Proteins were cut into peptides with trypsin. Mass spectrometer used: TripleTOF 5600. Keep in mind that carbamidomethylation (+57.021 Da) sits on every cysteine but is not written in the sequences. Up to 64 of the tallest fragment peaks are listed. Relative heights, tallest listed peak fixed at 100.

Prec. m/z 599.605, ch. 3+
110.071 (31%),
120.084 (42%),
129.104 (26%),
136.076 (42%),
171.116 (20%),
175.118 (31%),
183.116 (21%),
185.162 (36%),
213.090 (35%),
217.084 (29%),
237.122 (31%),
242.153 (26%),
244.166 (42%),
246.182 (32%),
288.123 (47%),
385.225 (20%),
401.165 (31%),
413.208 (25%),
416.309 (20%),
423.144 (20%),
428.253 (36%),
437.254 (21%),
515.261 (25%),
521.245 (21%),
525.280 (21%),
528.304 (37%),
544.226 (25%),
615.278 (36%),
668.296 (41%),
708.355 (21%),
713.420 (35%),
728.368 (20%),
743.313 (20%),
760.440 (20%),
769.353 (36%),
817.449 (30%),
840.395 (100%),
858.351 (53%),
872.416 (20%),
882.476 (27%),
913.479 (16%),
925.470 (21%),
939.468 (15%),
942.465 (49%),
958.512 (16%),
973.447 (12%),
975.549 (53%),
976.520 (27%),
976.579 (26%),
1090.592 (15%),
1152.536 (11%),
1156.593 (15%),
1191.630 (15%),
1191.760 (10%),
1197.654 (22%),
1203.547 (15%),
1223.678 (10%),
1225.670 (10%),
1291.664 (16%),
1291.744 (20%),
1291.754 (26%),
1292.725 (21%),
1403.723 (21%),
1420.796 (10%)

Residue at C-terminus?
Lysine (K).

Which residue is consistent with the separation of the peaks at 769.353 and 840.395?
The difference is 71.042, which corresponds to alanine (A), residue mass 71.037.

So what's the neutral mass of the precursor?
Neutral mass: 1795.793 Da; formula: (m/z − 1.00728) × 3.

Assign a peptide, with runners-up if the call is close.
VDVDDAQDVATFCDVK [99%]

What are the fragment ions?
y7: 840.395
b8: 858.351
imm(F): 120.084
y5: 668.296
y6: 769.353
y2: 246.182
int(VDDA): 401.165
y1-H2O: 129.104
b5: 544.226
y4: 521.245
b7: 743.313
y8: 939.468

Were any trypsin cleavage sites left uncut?
Count: 0.

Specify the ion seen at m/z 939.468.
Assignment for m/z 939.468: y8, i.e. the last 8 residues (VATFCDVK), charge 1+.

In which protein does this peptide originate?
Thioredoxin (txnb, A0A8C2HF34), residues 59 to 74.